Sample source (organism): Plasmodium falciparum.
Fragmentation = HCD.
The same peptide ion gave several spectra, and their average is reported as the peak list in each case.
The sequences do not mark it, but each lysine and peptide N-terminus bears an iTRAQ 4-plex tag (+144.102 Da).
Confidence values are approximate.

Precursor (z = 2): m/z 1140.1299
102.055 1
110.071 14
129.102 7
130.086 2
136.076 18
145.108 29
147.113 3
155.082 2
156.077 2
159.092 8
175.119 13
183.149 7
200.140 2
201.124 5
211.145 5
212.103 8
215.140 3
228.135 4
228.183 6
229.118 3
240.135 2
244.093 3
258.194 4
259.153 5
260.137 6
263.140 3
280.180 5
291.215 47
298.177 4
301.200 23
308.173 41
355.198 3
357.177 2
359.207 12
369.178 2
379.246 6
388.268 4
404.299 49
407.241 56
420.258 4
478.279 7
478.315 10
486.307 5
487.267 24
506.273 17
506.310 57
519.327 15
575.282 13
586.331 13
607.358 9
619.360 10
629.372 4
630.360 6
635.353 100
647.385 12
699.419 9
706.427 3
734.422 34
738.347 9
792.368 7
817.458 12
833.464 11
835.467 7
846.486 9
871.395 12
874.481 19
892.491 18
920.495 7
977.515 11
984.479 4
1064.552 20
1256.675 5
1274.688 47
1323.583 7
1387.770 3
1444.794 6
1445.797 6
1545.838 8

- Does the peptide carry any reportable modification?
  Modifications to report: none.

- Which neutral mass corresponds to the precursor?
  Neutral mass: 2278.245 Da; formula: (m/z − 1.00728) × 2.

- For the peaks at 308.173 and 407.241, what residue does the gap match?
  The gap comes to 99.068. The residue that fits is valine (V), residue mass 99.068.

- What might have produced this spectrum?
  YVVEVTGLPISGSWQDLK
Probability: 0.99
Also possible: n/a

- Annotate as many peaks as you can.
  102.055,imm. E
136.076,imm. Y
145.108,whole tag
159.092,imm. W
183.149,internal LP-CO
201.124,internal VT
211.145,internal LP
229.118,internal VE
244.093,internal QD
280.180,a1
291.215,y1
298.177,internal PIS
308.173,b1
355.198,internal PISG
357.177,internal QDL
379.246,a2
404.299,y2
407.241,b2
478.315,a3
506.310,b3
519.327,y3
607.358,a4
629.372,y4-H2O
630.360,y4-NH3
635.353,b4
647.385,y4
706.427,a5
734.422,b5
817.458,b6-H2O
833.464,y5
835.467,b6
874.481,b7-H2O
892.491,b7
920.495,y6
977.515,y7
1064.552,y8
1256.675,y10-H2O
1274.688,y10
1387.770,y11
1444.794,y12
1445.797,y12 M+1
1545.838,y13